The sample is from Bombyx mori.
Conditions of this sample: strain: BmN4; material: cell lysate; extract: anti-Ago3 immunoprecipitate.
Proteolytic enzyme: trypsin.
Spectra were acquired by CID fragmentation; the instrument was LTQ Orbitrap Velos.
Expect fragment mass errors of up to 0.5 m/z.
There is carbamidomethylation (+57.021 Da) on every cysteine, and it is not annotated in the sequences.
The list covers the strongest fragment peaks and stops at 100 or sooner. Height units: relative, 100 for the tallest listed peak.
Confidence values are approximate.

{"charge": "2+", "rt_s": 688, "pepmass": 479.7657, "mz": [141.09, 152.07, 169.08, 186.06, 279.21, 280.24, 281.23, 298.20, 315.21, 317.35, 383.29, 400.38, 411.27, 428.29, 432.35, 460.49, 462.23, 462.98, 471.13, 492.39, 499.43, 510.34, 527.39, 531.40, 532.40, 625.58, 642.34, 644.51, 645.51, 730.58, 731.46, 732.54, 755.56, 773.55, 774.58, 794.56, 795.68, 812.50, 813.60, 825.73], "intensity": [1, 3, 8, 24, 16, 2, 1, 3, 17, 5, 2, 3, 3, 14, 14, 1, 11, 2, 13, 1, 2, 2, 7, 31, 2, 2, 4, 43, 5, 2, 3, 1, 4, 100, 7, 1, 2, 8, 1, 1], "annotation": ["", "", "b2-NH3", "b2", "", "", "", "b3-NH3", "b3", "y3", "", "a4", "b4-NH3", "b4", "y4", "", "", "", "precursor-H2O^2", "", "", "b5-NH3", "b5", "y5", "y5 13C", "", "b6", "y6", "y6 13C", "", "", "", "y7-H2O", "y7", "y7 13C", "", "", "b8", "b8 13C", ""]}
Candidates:
1. GQEIVDGLK, probability 99%
Intensity explained: 86%
Backbone bonds with an ion: 6 of 8
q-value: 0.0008
Precursor neutral mass: 957.517 Da